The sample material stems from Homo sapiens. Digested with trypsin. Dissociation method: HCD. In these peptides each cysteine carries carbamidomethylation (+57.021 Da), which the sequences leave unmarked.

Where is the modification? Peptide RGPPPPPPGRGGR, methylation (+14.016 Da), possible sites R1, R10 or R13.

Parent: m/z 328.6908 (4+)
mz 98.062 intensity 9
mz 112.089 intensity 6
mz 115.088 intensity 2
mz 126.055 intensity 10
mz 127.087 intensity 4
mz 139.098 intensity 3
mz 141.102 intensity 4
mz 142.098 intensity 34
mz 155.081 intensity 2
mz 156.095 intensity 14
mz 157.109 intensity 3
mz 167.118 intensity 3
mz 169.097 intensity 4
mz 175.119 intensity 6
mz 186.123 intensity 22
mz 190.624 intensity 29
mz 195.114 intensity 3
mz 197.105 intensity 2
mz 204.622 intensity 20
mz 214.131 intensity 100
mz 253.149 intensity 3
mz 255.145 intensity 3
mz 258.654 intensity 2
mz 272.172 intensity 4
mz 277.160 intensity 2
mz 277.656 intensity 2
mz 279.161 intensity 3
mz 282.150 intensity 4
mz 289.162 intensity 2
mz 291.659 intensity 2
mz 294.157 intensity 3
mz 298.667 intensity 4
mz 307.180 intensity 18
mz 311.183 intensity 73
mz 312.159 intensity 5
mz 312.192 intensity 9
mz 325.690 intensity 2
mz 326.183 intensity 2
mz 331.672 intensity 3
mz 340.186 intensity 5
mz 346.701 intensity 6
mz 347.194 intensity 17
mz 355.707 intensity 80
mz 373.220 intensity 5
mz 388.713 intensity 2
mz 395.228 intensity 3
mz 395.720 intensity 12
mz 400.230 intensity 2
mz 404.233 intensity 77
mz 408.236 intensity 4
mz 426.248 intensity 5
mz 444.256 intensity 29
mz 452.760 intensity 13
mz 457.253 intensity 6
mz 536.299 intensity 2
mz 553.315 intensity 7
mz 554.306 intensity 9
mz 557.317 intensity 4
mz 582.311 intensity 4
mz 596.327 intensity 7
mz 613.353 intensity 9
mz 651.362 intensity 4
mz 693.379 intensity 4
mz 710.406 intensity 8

The modification sits at R10, so the peptide is RGPPPPPPGR[Methyl]GGR. Supporting ion data: y1 at 175.119 and y3 at 289.162. Fit: R10, not R13. Modification at R10 explains b2 at 214.131, b3 at 311.183 and y7++ at 355.707; modification at R1 does not.

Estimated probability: 99%
Ion assignments:
m/z 214.131: b2
m/z 355.707: y7++
m/z 404.233: y8++
m/z 311.183: b3
m/z 204.622: b4++
m/z 307.180: y6++
m/z 347.194: y7-NH3++
m/z 156.095: b3++
m/z 452.760: y9++
m/z 395.720: y8-NH3++
m/z 613.353: y6
m/z 710.406: y7
m/z 596.327: y6-NH3
m/z 112.089: Imm-R-NH3
m/z 175.119: y1
m/z 408.236: b4
m/z 693.379: y7-NH3
m/z 298.667: y6-NH3++
m/z 127.087: internal GP-CO
m/z 294.157: b3-NH3
m/z 195.114: internal PP
m/z 167.118: internal PP-CO
m/z 253.149: b5++
m/z 157.109: y1-H2O
m/z 289.162: y3
m/z 155.081: internal GP
m/z 197.105: b2-NH3
m/z 258.654: y5++